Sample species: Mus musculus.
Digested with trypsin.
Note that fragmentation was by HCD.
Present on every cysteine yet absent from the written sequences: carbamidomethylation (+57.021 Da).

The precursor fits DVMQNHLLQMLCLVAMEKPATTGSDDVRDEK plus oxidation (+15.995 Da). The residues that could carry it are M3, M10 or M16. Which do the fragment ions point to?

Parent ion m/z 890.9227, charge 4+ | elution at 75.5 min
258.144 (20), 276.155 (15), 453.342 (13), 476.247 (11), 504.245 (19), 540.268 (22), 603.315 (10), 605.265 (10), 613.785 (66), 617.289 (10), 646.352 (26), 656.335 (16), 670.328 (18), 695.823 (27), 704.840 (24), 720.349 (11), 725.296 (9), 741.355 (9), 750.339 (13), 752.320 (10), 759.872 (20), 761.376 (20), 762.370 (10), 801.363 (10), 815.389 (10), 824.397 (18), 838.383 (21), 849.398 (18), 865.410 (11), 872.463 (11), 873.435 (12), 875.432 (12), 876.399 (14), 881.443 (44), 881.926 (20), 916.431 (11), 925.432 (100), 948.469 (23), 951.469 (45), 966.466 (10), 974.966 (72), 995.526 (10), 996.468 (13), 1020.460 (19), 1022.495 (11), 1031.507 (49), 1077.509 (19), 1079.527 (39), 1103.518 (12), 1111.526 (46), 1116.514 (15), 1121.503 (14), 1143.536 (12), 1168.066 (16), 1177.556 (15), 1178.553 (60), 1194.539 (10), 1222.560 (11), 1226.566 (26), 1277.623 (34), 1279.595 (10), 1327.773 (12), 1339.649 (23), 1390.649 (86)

The assignment to M10 agrees with b10++ at 613.785, y17++ at 925.432 and y18++ at 974.966, while the assignment to M16 does not. On the basis of b9++ at 540.268, b8+ at 951.469 and b9+ at 1079.527, the site that fits is M10, not M3. DVMQNHLLQM[Oxidation]LCLVAMEKPATTGSDDVRDEK, with M10 as the site.

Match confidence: 0.99
Assigned peaks: y2+ at 276.155; y5+ at 646.352; y6+ at 761.376; y7+ at 876.399; y9+ at 1020.460; y10+ at 1121.503; y11+ at 1222.560; y13+ at 1390.649; y13++ at 695.823; y14++ at 759.872; y15++ at 824.397; y17++ at 925.432; y17+++ at 617.289; y18++ at 974.966; y19++ at 1031.507; y20++ at 1111.526; y20+++ at 741.355; y21++ at 1168.066; b6+ at 725.296; b7+ at 838.383; b8+ at 951.469; b9+ at 1079.527; b9++ at 540.268; b10+ at 1226.566; b10++ at 613.785; b11+ at 1339.649; b11++ at 670.328; b12++ at 750.339; y2-H2O+ at 258.144; y15-H2O++ at 815.389; y17-H2O++ at 916.431; y18-NH3++ at 966.466; y19-H2O++ at 1022.495; b10-NH3++ at 605.265; b18-NH3++ at 1077.509
Looks chimeric with: VGGEFFFDPQPTDAPR, 2+, precursor 890.42. Ions: y6+ at 656.335; y8+ at 881.443; y9+ at 996.468; y10+ at 1143.536